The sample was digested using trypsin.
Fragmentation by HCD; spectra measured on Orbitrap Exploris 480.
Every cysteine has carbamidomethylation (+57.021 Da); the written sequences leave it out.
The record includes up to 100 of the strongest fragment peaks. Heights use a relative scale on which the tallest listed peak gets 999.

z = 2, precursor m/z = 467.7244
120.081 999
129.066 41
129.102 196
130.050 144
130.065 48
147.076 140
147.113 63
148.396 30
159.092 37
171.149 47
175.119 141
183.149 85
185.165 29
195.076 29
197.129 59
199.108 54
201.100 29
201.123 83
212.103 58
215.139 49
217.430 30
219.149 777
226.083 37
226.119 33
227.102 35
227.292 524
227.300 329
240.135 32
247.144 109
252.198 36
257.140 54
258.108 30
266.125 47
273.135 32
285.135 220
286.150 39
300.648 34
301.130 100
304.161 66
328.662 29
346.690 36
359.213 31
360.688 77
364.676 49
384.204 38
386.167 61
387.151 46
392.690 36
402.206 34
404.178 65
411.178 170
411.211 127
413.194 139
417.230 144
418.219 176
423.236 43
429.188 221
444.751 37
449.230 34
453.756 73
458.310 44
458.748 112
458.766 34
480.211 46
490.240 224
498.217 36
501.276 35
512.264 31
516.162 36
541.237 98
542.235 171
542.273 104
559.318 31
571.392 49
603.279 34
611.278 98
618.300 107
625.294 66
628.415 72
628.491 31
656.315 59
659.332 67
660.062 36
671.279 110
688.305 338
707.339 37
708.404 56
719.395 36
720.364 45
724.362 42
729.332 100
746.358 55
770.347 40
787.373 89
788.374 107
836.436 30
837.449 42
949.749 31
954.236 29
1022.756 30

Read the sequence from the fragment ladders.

The neutral mass is 933.434 Da for the 2+ precursor at m/z 467.7244.

y ladder, read from the C-terminal end, beginning with water plus a proton (19.018):
y1 147.076: +128.058 = Q
y3 404.178: +257.102 = possibly A + W, or C(+57.02) + P, or E + Q (order not shown)
y4 541.237: +137.059 = H
y5 688.305: +147.068 = F
y6 787.373: +99.068 = V
Delta mass, final y ion to intact peptide (MH+): 147.07 = F

The b-ion series, read from the N-terminus, with a start of 1.007 (one proton):
b2 247.144: +246.137 = possibly F + V (order not shown)
b(n) 659.332: +412.188 = residues left unassigned
b(n) 788.374: +129.042 = E
Remainder from the last b ion to MH+ minus water: 128.06 = Q

From b 659.332, y 404.178 and the neutral mass: 128.06 = Q

Match: FVFHQEQ, calculated mass 933.434 Da.

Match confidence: high
Fragment annotation: 120.081 [imm. F], 129.066 [y1-H2O], 130.050 [y1-NH3], 147.076 [y1], 219.149 [a2], 247.144 [b2], 258.108 [y2-H2O], 384.204 [VFH internal], 386.167 [y3-H2O], 387.151 [y3-NH3], 404.178 [y3], 413.194 [FHQ internal], 512.264 [VFHQ internal], 541.237 [y4], 542.235 [FHQE internal], 659.332 [b5], 671.279 [y5-NH3], 688.305 [y5], 787.373 [y6], 788.374 [b6]